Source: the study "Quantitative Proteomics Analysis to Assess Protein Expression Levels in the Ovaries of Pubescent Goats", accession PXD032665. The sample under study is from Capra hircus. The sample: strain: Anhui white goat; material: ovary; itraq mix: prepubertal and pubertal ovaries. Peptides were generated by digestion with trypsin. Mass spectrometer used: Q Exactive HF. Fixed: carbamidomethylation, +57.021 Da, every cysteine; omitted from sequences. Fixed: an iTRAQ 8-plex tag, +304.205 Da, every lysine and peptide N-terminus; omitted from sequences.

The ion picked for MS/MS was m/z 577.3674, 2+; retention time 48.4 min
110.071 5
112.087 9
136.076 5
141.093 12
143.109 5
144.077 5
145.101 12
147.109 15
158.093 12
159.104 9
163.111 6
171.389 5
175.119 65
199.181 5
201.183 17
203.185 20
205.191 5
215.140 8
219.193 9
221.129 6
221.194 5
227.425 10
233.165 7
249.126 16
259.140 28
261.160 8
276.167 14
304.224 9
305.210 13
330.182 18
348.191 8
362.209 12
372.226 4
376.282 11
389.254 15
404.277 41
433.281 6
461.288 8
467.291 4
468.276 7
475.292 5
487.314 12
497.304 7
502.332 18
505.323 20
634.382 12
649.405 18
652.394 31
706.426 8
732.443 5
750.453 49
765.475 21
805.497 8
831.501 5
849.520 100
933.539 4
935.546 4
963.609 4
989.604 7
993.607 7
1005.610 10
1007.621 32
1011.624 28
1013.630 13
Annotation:
175.119	y1 +R
276.167	y2 +T
389.254	y3 +I
502.332	y4 +L
649.405	y5 +F
750.453	y6 +T
404.277	b1 +V
505.323	b2 +T
652.394	b3 +F
765.475	b4 +L
158.093	y1-NH3
259.140	y2-NH3
372.226	y3-NH3
732.443	y6-H2O
487.314	b2-H2O
634.382	b3-H2O
376.282	a1
215.140	internal IT
233.165	internal FL-CO
261.160	internal FL
362.209	internal TFL
475.292	internal TFLI
112.087	imm R-NH3
305.210	intact tag
Best hit: VTFLITR 0.99
Mods: only the fixed ones
Calculated monoisotopic mass: 1152.7173 Da
Backbone bonds with an ion: 6 of 6
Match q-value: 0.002
Neutral mass: 1152.720 Da
Residues whose order the peaks leave open: none